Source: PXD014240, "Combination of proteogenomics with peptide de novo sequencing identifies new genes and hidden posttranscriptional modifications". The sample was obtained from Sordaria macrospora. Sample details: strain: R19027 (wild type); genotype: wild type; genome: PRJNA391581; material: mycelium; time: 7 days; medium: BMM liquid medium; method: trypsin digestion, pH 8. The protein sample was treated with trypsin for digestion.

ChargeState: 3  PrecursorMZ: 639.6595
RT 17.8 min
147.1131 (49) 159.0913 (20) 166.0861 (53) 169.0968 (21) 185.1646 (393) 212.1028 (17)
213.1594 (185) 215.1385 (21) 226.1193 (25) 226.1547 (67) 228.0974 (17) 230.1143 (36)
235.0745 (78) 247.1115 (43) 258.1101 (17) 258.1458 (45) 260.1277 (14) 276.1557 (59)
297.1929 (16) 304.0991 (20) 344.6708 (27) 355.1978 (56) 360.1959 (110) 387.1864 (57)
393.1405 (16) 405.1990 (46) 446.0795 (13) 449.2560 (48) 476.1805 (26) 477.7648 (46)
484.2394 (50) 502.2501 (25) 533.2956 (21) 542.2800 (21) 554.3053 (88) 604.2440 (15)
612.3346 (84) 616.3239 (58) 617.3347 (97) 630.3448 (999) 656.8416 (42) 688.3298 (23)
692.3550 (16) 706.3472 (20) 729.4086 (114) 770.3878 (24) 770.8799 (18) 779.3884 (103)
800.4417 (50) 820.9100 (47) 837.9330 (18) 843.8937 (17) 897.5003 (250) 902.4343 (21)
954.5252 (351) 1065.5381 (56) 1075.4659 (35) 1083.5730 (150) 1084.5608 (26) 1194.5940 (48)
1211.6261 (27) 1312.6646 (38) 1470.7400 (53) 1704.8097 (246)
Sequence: IVM(ox)SSATQEGPAVPKEEK
Posterior probability: 99%
Modified residues: oxidation on M3 | Precursor error: +0.3 ppm | Bonds covered: 17 of 17 | Taxon: Sordaria macrospora | Termini: one end was not made by the enzyme
Fragment assignments:
- 147.11: y(1)
- 169.10: internal PA
- 185.16: a(2)
- 212.10: internal TQ-18
- 213.16: b(2)
- 226.12: internal GPA
- 226.15: internal PK
- 230.11: internal TQ
- 235.07: internal M(ox)S
- 247.11: internal VM(ox)
- 258.11: internal QE
- 258.15: y(2)-18
- 276.16: y(2)
- 355.20: internal PKE
- 360.20: b(3)
- 387.19: y(3)-18
- 393.14: internal M(ox)SSA
- 405.20: y(3)
- 449.26: y(8)^2
- 477.76: y(9)^2
- 484.24: internal PKEE
- 533.30: y(4)
- 542.28: y(10)^2
- 612.33: y(5)-18
- 630.34: y(5)
- 656.84: y(12)^2
- 688.33: b(7)-18
- 692.36: y(13)^2
- 706.35: b(7)
- 729.41: y(6)
- 770.39: y(15)-18^2
- 770.88: y(15)-17^2
- 779.39: y(15)^2
- 800.44: y(7)
- 843.89: y(16)-18^2
- 897.50: y(8)
- 902.43: y(17)^2
- 954.53: y(9)
- 1065.54: y(10)-18
- 1083.57: y(10)
- 1194.59: y(11)-17
- 1211.63: y(11)
- 1312.66: y(12)
- 1470.74: y(14)
- 1704.81: y(16)